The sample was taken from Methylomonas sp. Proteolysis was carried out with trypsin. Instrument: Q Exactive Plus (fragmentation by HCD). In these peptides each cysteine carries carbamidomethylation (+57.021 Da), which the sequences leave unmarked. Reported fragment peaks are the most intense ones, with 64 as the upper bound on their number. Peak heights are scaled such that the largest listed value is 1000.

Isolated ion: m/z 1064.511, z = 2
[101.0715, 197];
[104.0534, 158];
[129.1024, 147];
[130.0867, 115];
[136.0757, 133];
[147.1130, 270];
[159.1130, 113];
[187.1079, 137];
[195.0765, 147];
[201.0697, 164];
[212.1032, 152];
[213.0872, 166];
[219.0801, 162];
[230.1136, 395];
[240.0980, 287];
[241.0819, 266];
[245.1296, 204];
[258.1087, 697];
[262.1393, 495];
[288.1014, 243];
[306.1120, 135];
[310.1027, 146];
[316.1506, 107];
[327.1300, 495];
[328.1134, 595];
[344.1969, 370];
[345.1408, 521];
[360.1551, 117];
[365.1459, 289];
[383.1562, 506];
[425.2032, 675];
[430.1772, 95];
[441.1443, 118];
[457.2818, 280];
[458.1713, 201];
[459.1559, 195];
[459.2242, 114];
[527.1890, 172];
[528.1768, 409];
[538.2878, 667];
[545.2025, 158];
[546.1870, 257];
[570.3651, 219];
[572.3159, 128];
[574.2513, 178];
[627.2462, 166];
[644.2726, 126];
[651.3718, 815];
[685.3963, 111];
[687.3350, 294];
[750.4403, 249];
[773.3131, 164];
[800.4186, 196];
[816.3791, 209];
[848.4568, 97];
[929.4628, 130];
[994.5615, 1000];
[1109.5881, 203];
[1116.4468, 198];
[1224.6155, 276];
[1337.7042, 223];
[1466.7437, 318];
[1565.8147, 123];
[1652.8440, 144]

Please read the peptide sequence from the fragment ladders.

The neutral mass calculated from the precursor m/z 1064.511 and charge 2+ is 2127.007 Da.

y-ion ladder, read starting at the C-terminus, from H2O plus a proton (19.018):
y1 147.1130: +128.0952 = K
y2 262.1393: +115.0263 = D
y3 425.2032: +163.0639 = Y
y4 538.2878: +113.0846 = L/I
y5 651.3718: +113.0840 = L/I
y6 750.4403: +99.0685 = V
y8 994.5615: +244.1212 = maybe F + P, or L/I + M; order not shown
y9 1109.5881: +115.0266 = D
y10 1224.6155: +115.0274 = D
y11 1337.7042: +113.0887 = L/I
y12 1466.7437: +129.0395 = E
y13 1565.8147: +99.0710 = V
y14 1652.8440: +87.0293 = S
Mass difference, last y ion to MH+: 475.17 = a gap, not read here

The b series goes from the N-terminus, and its starting value is a proton (1.007):
b2 258.1087: +257.1014 = maybe A + W, or C(+57.02) + P, or E + Q; order not shown
b3 345.1408: +87.0321 = S

b 345.1408 plus y 1652.8440 differs from the neutral mass plus two protons by 131.04 = M

From these steps alone: <257.1014>SMSVELDD<244.1212>VLLYDK. I and L are not distinguished.

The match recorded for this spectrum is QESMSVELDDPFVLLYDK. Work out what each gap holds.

QE weighs 257.101, for the gap of 257.1014.
PF weighs 244.121, for the gap of 244.1212.
Total: 2127.008 Da calculated, 2127.007 Da from the precursor.

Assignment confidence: very high, 99%
Identified fragments: 147.1130 = y1; 262.1393 = y2; 425.2032 = y3; 538.2878 = y4; 651.3718 = y5; 750.4403 = y6; 994.5615 = y8; 1109.5881 = y9; 1224.6155 = y10; 1337.7042 = y11; 1466.7437 = y12; 1565.8147 = y13; 1652.8440 = y14; 258.1087 = b2; 345.1408 = b3; 129.1024 = y1-H2O; 130.0867 = y1-NH3; 240.0980 = b2-H2O; 241.0819 = b2-NH3; 327.1300 = b3-H2O; 328.1134 = b3-NH3; 458.1713 = b4-H2O; 459.1559 = b4-NH3; 545.2025 = b5-H2O; 546.1870 = b5-NH3; 644.2726 = b6-H2O; 773.3131 = b7-H2O; 1116.4468 = b10-H2O; 101.0715 = a1; 230.1136 = a2; 159.1130 = SV-CO internal; 187.1079 = SV internal; 201.0697 = SM-H2O internal; 213.0872 = DP internal; 219.0801 = SM internal; 245.1296 = PF internal; 288.1014 = SMS-H2O internal; 306.1120 = SMS internal; 316.1506 = SVE internal; 344.1969 = PFV internal; 360.1551 = DPF internal; 457.2818 = PFVL internal; 459.2242 = DPFV internal; 570.3651 = PFVLL internal; 104.0534 = immonium M; 136.0757 = immonium Y